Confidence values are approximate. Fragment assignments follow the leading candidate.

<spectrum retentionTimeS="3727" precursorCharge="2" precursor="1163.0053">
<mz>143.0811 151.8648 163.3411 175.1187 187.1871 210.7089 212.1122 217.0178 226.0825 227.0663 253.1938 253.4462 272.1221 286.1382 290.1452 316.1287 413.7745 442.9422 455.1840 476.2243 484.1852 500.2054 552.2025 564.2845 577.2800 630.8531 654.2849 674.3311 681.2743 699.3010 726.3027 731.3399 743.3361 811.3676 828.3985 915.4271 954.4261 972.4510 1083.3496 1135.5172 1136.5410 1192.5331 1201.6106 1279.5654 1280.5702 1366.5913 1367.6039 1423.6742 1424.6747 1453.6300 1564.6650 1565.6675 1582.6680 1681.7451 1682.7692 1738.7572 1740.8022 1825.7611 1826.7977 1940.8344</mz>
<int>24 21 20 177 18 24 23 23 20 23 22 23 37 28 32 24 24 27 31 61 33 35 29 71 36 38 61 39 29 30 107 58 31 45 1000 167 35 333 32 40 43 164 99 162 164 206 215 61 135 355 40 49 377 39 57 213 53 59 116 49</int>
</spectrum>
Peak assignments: y1 = 175.1187 | y2 = 290.1452 | y3 = 476.2243 | y4 = 577.2800 | y5 = 674.3311 | y6 = 731.3399 | y7 = 828.3985 | y8 = 915.4271 | y9 = 972.4510 | y10 = 1135.5172 | y11 = 1192.5331 | y12 = 1279.5654 | y13 = 1366.5913 | y14 = 1453.6300 | y15 = 1582.6680 | y16 = 1681.7451 | y17 = 1738.7572 | b2 = 143.0811 | b3 = 272.1221 | b5 = 500.2054 | b8 = 743.3361 | y7-NH3 = 811.3676 | y9-H2O = 954.4261 | y15-H2O = 1564.6650 | y15-NH3 = 1565.6675 | b8-NH3 = 726.3027 | GVE internal = 286.1382 | PGPTWD internal = 654.2849 | y12 iso1 = 1280.5702 | y13 iso1 = 1367.6039
Hits:
  AAENNSGVESSSGYGSPGPTWDR [very high]
Modified residues: none
Formula: C96H141N29O39
Bond coverage: 20 of 22
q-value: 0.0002
Protein: ATP-dependent RNA helicase A (Dhx9, A0A8I6ABZ7)
Location: 122-144
Organism: Rattus norvegicus
Order not shown by the fragments: none

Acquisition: The sample was sourced from Rattus norvegicus. Experimental condition: material: beta cell line (insulinoma cells); extract: anti-FLAG co-immunoprecipitate, on-bead tryptic digest. The digesting enzyme was trypsin. Run on Q Exactive, fragmented with HCD.